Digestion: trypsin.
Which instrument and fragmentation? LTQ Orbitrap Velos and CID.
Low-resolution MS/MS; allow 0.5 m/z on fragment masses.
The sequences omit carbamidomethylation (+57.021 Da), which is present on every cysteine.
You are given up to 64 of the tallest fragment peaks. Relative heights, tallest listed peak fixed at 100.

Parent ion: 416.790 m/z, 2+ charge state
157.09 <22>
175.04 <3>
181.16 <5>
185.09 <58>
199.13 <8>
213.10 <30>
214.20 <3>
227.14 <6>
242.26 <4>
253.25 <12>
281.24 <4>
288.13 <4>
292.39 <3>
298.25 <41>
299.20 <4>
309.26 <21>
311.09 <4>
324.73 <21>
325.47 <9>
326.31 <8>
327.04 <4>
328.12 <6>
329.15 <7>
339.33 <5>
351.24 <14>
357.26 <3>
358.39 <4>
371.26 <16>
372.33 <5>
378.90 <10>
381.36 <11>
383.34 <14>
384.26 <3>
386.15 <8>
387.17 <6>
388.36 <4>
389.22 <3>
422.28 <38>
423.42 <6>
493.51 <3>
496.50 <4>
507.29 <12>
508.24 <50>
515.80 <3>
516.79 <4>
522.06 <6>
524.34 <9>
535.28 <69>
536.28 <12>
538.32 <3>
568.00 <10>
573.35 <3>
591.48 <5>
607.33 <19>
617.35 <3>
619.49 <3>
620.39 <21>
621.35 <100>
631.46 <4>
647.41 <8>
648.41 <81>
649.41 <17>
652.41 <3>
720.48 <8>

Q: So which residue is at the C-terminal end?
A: R = arginine.

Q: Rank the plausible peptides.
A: ALLLLQR[+6.0201] (prob. 0.99)

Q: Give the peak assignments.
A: 181.16: y(1), 309.26: y(2), 422.28: y(3), 535.28: y(4), 648.41: y(5), 324.73: y(5)^2+, 381.36: y(6)^2+, 185.09: b(2), 298.25: b(3), 524.34: b(5), 652.41: b(6), 631.46: y(5)-NH3, 157.09: a(2), 423.42: y(3) M+1, 536.28: y(4) M+1, 649.41: y(5) M+1

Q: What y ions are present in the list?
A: y1, y2, y3, y4, y5 and y6.

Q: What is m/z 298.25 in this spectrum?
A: The signal at m/z 298.25 is annotated b(3): the first 3 residues (ALL), charge 1+.

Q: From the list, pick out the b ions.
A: b2, b3, b5 and b6.